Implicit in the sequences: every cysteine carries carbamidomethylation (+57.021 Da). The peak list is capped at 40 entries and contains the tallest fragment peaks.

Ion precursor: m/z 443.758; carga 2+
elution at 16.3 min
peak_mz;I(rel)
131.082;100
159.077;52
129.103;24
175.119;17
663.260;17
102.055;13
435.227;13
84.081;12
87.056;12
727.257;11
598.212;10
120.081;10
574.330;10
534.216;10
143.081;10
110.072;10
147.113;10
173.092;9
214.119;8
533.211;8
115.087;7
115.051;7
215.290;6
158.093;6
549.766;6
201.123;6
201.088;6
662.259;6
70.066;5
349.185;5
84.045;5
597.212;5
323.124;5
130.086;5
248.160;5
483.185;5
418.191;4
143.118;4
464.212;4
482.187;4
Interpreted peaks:
y1 +K: 147.113
y5: 574.330
b2 +AA: 143.081
b3 +A: 214.119
y1-H2O: 129.103
y1-NH3: 130.086
a2: 115.087
immonium P: 70.066
immonium K-NH3: 84.081
Peptide: AAAVSSRPK, probability 80%; or AAAALERGK, probability 5%
Neutral mass: 885.501 Da

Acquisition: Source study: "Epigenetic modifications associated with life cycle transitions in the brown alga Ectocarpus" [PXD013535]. The sample comes from Ectocarpus siliculosus. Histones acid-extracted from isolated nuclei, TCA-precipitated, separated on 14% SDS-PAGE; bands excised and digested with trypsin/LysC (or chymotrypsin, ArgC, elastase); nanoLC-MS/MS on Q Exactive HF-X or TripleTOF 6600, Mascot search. Proteins were cut into peptides with trypsin. Instrument and fragmentation method: Q Exactive HF-X, HCD.